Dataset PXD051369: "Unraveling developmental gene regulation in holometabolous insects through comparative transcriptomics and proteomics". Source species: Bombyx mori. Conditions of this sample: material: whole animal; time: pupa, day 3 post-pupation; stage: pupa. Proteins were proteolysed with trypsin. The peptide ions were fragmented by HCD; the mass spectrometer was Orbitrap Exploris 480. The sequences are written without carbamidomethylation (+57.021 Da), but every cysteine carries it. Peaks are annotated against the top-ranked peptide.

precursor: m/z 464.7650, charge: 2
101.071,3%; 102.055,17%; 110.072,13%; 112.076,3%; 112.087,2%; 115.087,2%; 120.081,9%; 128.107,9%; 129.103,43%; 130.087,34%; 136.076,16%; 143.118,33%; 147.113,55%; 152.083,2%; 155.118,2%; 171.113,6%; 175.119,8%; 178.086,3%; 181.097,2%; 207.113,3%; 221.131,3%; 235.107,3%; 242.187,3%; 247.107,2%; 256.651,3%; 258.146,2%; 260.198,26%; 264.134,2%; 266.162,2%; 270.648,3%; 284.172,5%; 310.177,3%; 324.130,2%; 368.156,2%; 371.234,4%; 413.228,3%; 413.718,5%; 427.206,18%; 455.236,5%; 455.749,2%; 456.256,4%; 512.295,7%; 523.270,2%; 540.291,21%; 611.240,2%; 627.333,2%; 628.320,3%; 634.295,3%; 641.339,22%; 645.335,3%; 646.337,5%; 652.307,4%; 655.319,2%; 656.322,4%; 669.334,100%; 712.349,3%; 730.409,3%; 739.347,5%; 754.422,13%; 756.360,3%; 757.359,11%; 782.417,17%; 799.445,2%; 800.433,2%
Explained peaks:
147.113 → y(1)
260.198 → y(2)
730.409 → y(6)
427.206 → b(3)
540.291 → b(4)
270.648 → b(4) 2+
669.334 → b(5)
782.417 → b(6)
129.103 → y(1)-H2O
130.087 → y(1)-NH3
242.187 → y(2)-H2O
371.234 → y(3)-H2O
652.307 → b(5)-NH3
512.295 → a(4)
641.339 → a(5)
754.422 → a(6)
456.256 → p-NH3 2+
102.055 → imm E
112.087 → imm R-NH3
Rank 1: [+42.0106]-RNNLEIK, 0.85; or none of these, 0.15
Molecular formula: C39H69N13O13
Precursor mass error: +1.8 ppm
Share of listed intensity explained: 65%
Backbone bonds with an ion: 5 of 6
Residues whose order the peaks leave open: none